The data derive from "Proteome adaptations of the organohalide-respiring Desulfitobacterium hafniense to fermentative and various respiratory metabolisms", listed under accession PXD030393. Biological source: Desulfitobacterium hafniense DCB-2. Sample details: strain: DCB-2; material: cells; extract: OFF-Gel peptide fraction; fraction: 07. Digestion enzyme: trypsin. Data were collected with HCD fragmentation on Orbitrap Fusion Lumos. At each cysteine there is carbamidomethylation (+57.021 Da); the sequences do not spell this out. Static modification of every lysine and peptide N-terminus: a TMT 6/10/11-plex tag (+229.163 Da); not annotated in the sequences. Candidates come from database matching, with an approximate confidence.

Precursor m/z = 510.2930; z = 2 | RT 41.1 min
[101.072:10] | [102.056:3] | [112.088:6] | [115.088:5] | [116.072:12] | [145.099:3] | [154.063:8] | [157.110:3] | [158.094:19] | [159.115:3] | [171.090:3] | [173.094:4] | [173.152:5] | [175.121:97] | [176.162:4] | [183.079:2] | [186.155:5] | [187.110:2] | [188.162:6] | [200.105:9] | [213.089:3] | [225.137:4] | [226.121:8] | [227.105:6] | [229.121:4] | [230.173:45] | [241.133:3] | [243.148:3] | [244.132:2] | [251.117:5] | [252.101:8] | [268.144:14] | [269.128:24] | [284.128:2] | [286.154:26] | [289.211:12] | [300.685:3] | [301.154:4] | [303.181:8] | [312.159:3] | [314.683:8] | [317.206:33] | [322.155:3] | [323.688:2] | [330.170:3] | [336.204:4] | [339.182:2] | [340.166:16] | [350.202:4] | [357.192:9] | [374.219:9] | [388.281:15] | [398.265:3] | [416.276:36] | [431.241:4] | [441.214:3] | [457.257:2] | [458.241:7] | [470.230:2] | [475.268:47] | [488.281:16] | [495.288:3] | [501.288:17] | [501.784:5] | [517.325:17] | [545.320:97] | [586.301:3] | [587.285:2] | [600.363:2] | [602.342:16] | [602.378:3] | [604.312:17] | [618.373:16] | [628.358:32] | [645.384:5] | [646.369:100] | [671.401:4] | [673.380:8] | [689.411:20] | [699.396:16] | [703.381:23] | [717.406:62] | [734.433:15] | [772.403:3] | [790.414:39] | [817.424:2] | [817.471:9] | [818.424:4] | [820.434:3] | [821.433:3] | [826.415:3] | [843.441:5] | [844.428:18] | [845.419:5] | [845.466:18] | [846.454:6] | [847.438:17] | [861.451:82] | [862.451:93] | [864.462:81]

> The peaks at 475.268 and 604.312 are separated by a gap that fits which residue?
Observed 129.044, residue mass 129.043, matched to glutamate (E).

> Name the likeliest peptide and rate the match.
SVETAQR
Reliability: 99%

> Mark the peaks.
101.07	imm(Q)
102.06	imm(E)
112.09	imm(R-NH3)
145.10	int TA-CO
157.11	y1-H2O
158.09	y1-NH3
173.09	int TA
175.12	y1
200.11	int AQ
229.12	int VE
230.17	cleaved tag
286.15	y2-NH3
289.21	a1
301.15	int TAQ
303.18	y2
312.16	int VET-H2O
317.21	b1
330.17	int VET
357.19	y3-NH3
374.22	y3
388.28	a2
398.27	b2-H2O
416.28	b2
457.26	y4-H2O
458.24	y4-NH3
475.27	y4
501.29	precursor-H2O 2+
501.78	precursor-NH3 2+
517.33	a3
545.32	b3
586.30	y5-H2O
587.29	y5-NH3
604.31	y5
618.37	a4
628.36	b4-H2O
646.37	b4
689.41	a5
699.40	b5-H2O
703.38	y6
717.41	b5
817.47	a6
845.47	b6

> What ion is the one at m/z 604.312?
m/z 604.312 is identified as y5, representing the last 5 residues (ETAQR), charge 1+.